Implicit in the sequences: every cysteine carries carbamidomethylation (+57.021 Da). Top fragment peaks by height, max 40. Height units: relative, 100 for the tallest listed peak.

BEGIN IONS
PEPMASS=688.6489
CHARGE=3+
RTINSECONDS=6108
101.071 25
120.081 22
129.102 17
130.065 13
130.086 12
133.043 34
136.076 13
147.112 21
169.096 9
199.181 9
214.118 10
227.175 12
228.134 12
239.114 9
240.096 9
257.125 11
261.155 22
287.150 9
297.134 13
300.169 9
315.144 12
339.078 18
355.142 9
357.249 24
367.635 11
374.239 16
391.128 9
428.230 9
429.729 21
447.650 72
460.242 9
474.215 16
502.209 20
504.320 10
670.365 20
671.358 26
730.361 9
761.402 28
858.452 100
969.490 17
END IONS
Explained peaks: {"147.112": "y1 +K", "357.249": "y3 +PL", "504.320": "y4 +F", "761.402": "y6 +PC", "858.452": "y7 +P", "429.729": "y7²⁺", "214.118": "b2 +VN", "129.102": "y1-H2O", "130.086": "y1-NH3", "969.490": "y8-NH3", "355.142": "internal PPC", "391.128": "internal CET", "502.209": "internal PPCF", "101.071": "Q immonium", "120.081": "F immonium", "133.043": "C(cam) immonium"}
Potential peptides:
#1 VNCETSCVQQPPCFPLK (high, 90%)
Modifications: only the fixed ones
Elemental formula: C87H138N24O28S3
Error: -1.3 ppm
Share of listed intensity explained: 51%
Protein match: Myeloperoxidase (MPO, P05164)
Location: 279-295
Protein's organism: Homo sapiens
Precursor neutral mass: 2062.925 Da
Cleavage: one end was not made by the enzyme

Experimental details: Organisms in this study: Mycobacterium tuberculosis and Homo sapiens. The proteins had been digested by trypsin. MS/MS on Q Exactive, fragmentation by HCD.